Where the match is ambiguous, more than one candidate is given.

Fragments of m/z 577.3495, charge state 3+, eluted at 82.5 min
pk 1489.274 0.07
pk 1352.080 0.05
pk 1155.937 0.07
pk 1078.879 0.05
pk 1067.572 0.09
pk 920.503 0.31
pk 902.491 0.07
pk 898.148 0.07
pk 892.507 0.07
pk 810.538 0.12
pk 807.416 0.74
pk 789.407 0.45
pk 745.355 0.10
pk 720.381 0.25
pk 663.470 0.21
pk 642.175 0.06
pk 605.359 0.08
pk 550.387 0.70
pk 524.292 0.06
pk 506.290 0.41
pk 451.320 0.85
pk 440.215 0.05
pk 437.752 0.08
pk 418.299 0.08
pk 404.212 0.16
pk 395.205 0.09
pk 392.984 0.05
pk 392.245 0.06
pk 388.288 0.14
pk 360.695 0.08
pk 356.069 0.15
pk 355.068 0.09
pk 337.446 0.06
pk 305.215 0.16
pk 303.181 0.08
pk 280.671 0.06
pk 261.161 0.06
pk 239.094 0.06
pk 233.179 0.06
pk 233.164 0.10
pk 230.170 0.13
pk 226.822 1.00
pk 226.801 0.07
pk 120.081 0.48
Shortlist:
1. [+304.2071]-SNVDSLFLVK[+304.2071] (99%)
PTMs: a TMTpro tag on the N-terminus and a TMTpro tag on K10
Calculated monoisotopic mass: 1729.0271 Da
Intensity explained: 63%
Bonds covered: 9 of 9
From protein: HD-hydrolase domain containing protein (Bd3117, Q6MIN6)
Observed mass: 1729.027 Da
Residues the ladder does not order: none
Fragment annotation: 451.320 -> y1, 550.387 -> y2, 663.470 -> y3, 810.538 -> y4, 392.245 -> b1, 506.290 -> b2, 605.359 -> b3, 720.381 -> b4, 807.416 -> b5, 920.503 -> b6, 1067.572 -> b7, 789.407 -> b5-H2O, 902.491 -> b6-H2O, 892.507 -> a6, 233.164 -> internal LF-CO, 261.161 -> internal LF, 120.081 -> immonium F, 305.215 -> whole tag

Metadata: The sample is from Bdellovibrio bacteriovorus HD100. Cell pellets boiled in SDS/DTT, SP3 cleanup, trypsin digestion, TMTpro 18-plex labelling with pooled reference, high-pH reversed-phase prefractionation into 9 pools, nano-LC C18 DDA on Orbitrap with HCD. Recorded for this sample: strain: HD100 and K-12 MG1655; material: cell pellet; genotype: wild type; medium: Ca/HEPES buffer. The digest was prepared with trypsin. MS/MS acquired on Orbitrap Fusion Lumos.